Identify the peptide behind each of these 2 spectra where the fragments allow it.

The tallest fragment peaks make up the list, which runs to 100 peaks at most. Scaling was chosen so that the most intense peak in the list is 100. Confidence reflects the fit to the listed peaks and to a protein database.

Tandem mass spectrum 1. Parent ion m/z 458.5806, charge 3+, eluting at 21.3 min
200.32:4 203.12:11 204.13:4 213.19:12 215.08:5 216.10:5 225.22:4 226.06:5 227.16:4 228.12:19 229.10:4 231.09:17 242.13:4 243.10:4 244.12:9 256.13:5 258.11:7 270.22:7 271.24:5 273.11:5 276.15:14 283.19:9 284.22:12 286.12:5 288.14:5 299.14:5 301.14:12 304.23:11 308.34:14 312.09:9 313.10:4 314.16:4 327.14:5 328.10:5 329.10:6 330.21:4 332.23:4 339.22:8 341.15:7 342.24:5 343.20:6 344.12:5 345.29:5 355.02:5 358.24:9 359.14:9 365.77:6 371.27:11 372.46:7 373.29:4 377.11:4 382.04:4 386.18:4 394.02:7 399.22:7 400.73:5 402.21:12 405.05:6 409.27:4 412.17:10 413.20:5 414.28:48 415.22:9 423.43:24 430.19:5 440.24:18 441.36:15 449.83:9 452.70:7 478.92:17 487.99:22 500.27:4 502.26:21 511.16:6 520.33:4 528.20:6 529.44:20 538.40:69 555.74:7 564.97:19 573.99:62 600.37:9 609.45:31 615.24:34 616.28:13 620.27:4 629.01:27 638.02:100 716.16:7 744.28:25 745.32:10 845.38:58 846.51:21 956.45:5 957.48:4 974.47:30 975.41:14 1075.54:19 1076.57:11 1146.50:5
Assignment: VGAATETELK[Butyryl]ER - 0.70; alternatively none of these - 0.30
Ion assignments: 228.12 (b3), 286.12 (y2-H2O), 299.14 (b4), 304.23 (y2), 308.34 (y4++), 371.27 (b8-H2O++), 414.28 (y6-H2O++), 423.43 (y6++), 487.99 (y7++), 502.26 (y3), 538.40 (y8++), 573.99 (y9++), 600.37 (b11++ or y10-H2O++), 609.45 (y10++), 615.24 (y4), 616.28 (y4 iso1), 638.02 (y11++), 744.28 (y5), 745.32 (y5 iso1), 845.38 (y6), 846.51 (y6 iso1), 974.47 (y7), 975.41 (y7 iso1), 1075.54 (y8), 1076.57 (y8 iso1), 1146.50 (y9)

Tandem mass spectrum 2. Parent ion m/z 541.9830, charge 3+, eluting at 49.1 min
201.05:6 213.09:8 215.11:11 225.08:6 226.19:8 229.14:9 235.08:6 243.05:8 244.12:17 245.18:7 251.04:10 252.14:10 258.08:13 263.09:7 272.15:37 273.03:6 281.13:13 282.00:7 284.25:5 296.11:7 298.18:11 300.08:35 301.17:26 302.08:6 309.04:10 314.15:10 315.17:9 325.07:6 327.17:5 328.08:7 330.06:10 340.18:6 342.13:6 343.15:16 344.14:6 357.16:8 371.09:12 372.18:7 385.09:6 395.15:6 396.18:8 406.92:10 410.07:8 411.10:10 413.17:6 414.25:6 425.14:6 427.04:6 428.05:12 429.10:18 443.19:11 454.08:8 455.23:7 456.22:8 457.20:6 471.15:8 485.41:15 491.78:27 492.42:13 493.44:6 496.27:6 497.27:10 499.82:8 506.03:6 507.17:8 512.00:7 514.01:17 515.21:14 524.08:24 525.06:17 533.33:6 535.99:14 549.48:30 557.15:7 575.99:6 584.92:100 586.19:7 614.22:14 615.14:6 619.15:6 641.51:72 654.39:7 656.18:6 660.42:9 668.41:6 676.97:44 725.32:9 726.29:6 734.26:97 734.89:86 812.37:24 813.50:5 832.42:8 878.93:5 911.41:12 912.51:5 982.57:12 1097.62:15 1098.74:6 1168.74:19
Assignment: no reliable match

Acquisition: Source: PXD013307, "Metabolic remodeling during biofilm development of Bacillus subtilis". The sample was obtained from Bacillus subtilis subsp. subtilis NCIB 3610 = ATCC 6051 = DSM 10. Cell pellets lysed in 6 M guanidine HCl with heating, methanol precipitation, reduction/alkylation (TCEP/CAA) in urea, overnight trypsin digestion, Strata-X desalting; peptides analysed by nanoLC-MS/MS on Orbitrap instruments. Experimental condition: strain: NCIB 3610; material: pellicle biofilm cells; time: 28 h. Peptides were generated by digestion with trypsin. Fragmentation was done with HCD. Low-resolution MS/MS; allow 0.5 m/z on fragment masses.